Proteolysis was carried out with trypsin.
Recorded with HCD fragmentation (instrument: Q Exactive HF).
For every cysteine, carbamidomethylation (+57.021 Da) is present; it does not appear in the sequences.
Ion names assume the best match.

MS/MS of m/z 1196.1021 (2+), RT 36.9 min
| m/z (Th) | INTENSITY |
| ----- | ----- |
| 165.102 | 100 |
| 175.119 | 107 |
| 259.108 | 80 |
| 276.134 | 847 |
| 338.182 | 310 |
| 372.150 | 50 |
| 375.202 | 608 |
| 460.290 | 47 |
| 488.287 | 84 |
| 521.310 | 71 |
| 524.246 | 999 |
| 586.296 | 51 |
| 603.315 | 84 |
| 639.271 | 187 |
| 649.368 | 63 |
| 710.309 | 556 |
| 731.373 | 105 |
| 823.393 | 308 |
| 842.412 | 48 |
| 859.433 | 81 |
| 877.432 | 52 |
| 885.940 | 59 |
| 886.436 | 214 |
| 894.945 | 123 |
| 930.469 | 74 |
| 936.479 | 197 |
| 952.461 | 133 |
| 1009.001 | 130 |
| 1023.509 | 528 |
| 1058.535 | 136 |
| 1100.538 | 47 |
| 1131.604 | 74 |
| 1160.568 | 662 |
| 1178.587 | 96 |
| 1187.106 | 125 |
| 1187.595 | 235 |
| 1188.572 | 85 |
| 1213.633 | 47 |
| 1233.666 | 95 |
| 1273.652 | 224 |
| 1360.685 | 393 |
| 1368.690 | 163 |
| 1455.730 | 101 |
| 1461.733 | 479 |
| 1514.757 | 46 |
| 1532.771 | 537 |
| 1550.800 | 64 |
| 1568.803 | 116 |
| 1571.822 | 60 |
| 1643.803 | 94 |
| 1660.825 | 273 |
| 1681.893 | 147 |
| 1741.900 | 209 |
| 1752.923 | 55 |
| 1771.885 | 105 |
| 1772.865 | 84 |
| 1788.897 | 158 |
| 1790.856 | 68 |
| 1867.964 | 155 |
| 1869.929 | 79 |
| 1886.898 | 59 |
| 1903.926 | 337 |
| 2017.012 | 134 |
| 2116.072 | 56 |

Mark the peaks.
524.25 y4+; 276.13 b2+; 1160.57 y10+; 375.20 b3+; 710.31 y6+; 1532.77 y14+; 1023.51 y9+; 1461.73 y13+; 1360.69 y12+; 1903.93 y17+; 338.18 y2+; 823.39 y7+; 1660.83 y15+; 1187.60 precursor-NH3++; 1273.65 y11+; 886.44 y16-NH3++; 936.48 y8+; 639.27 y5+; 1368.69 b12+; 1788.90 y16+; 1867.96 b17+; 1681.89 b15+; 1058.54 y19++; 2017.01 y18+; 952.46 y17++; 1009.00 y18++; 1187.11 precursor-H2O++; 894.95 y16++; 1568.80 b14+; 175.12 y1+; 731.37 b6+; 1455.73 b13+; 1643.80 y15-NH3+; 488.29 b4+; 603.32 b5+; 859.43 b7+; 259.11 b2-NH3+; 930.47 b8+; 1550.80 b14-H2O+; 885.94 y16-H2O++; 1886.90 y17-NH3+; 2116.07 y19+; 1752.92 b16+; 372.15 int(DQQ); 842.41 b7-NH3+; 1100.54 b10-H2O+; 460.29 a4+; 1213.63 b11-H2O+; 1514.76 y14-H2O+

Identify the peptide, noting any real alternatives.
{"FQVIDQQATSLHSLIADGEYR": 0.99}

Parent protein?
Fibrinogen C-terminal domain-containing protein (pdam_00018067, A0A3M6USX8, Pocillopora damicornis), residues 380 to 400.

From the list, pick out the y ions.
y1, y2, y4, y5, y6, y7, y8, y9, y10, y11, y12, y13, y14, y15, y16, y17, y18 and y19.

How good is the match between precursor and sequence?
The m/z calculates to 1196.1006, so the error is +1.3 ppm.

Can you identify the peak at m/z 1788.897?
The ion y16+ gives the peak at m/z 1788.897; it corresponds to the last 16 residues (QQATSLHSLIADGEYR), charge 1+.